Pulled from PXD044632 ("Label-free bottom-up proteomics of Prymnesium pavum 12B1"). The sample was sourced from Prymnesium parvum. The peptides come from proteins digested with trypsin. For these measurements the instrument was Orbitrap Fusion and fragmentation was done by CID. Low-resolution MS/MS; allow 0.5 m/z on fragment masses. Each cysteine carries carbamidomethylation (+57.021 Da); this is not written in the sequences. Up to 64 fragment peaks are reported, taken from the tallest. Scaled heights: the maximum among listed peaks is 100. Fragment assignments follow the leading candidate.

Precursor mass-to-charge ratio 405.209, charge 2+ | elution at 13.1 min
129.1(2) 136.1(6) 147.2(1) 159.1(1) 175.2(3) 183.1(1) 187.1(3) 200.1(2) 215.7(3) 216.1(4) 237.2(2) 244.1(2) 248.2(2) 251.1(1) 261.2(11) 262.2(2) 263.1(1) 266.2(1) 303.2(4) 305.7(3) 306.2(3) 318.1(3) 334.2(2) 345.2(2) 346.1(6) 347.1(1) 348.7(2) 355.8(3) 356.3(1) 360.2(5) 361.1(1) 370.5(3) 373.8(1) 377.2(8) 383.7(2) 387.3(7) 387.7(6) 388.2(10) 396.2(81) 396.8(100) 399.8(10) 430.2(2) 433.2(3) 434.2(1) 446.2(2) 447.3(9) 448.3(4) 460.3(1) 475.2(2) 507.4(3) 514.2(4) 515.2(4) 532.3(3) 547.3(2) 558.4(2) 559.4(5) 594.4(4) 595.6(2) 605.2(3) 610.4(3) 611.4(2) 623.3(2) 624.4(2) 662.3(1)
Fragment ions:
* 261.2 = y(2)+ +NK
* 360.2 = y(3)+ +V
* 447.3 = y(4)+ +S
* 610.4 = y(5)+ +Y
* 200.1 = b(2)+ +QA
* 346.1 = b(3)-NH3+
* 433.2 = b(4)-NH3+
* 532.3 = b(5)-NH3+
* 396.2 = precursor-H2O++
* 136.1 = Imm-Y
* 361.1 = y(3)+ M+1
Proposed peptides:
- QAYSVNK, probability 0.99
Modified residues: none; Elemental formula: C35H56N10O12; Explained intensity: 34%; Bond coverage: 4 of 6; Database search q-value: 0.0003; From protein: Large ribosomal subunit protein uL4 C-terminal domain-containing protein (AB1Y20_014226, A0AB34IED7); Residues: 47-53; Order not fixed by the main ion series: Q1-A2, N6-K7